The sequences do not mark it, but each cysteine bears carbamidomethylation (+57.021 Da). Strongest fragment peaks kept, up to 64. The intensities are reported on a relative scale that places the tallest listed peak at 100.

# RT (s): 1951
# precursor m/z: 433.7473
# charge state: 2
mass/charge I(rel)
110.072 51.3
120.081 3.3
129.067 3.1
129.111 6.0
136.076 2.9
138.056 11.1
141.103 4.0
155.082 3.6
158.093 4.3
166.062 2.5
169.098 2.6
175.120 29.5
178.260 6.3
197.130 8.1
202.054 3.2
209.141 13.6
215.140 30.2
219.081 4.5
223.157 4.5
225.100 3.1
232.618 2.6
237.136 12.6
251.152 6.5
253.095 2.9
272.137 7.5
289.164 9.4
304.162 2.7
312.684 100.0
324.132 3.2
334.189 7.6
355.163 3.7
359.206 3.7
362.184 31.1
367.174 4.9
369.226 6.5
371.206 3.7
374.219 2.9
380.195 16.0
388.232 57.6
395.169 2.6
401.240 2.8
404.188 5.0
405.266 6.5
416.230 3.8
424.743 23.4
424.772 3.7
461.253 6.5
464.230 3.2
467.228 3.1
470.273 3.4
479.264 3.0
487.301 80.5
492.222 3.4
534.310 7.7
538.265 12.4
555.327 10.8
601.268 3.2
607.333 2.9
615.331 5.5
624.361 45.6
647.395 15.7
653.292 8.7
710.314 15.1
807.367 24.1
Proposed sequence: EIHVVNR 0.99
Modified residues: none; Calculated mass: 865.4770 Da; Share of listed intensity explained: 70%; Backbone bonds with an ion: 6 of 6; Neutral mass: 865.480 Da; Stretches of unproven order: none
Assignments: 110.072 -> imm(H), 158.093 -> y1-NH3, 175.120 -> y1, 209.141 -> internal HV-CO, 215.140 -> a2, 223.157 -> internal IH-CO, 237.136 -> internal HV, 251.152 -> internal IH, 272.137 -> y2-NH3, 289.164 -> y2, 312.684 -> y5^2+, 362.184 -> b3-H2O, 369.226 -> y6^2+, 371.206 -> y3-NH3, 380.195 -> b3, 388.232 -> y3, 424.743 -> prec-H2O^2+, 461.253 -> b4-H2O, 470.273 -> y4-NH3, 479.264 -> b4, 487.301 -> y4, 607.333 -> y5-NH3, 624.361 -> y5

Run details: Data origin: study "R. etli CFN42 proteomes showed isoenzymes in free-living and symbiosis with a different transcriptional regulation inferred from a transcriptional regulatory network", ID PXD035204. Species: Rhizobium etli CFN 42. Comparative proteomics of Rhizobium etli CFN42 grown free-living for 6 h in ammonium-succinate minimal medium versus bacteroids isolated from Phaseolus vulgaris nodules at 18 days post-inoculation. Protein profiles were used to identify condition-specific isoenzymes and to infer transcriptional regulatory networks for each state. Experimental condition: strain: CFN42; material: bacteroids from root nodules; setting: symbiosis with Phaseolus vulgaris; time: 18 days post-inoculation. Digestion: trypsin. The instrument was LTQ, and the fragmentation method was HCD.